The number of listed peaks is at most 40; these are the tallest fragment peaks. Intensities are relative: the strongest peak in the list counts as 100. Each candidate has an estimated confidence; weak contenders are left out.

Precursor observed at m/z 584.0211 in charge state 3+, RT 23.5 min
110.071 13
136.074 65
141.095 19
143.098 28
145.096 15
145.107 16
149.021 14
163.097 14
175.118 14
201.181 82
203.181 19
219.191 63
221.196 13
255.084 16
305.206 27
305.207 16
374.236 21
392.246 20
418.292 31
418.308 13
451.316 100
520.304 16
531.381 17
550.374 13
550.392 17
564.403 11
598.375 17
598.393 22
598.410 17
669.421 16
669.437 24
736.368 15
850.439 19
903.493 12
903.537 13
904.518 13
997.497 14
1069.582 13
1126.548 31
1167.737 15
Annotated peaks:
451.316,y(1)+
550.392,y(2)+
418.292,b(1)+
531.381,b(2)+
903.493,b(5)+
1069.582,b(7)-H2O+
Suggested sequence: (+304.21)-LLQEDPSLVK(+304.21)
Est. probability: 99%
Also possible: none found
Chemical formula: C65[13C]14H136N18[15N]2O23 | Precursor mass error: -4.7 ppm | Share of listed intensity explained: 20% | Bonds covered: 5 of 9 | Protein: non-specific serine/threonine protein kinase (Ahy_A03g010860, A0A445DNT0) | Measured neutral mass: 1749.041 Da | Stretches of unproven order: Q3-D5, P6-L8

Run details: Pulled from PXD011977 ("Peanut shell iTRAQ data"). The sample analysed here came from Arachis hypogaea. Experimental condition: run type: fraction series; material: shell; extract: high-pH reversed-phase peptide fraction; itraq channels: mixed treatment conditions. enzyme=trypsin. Tandem mass spectra were obtained on TripleTOF 5600.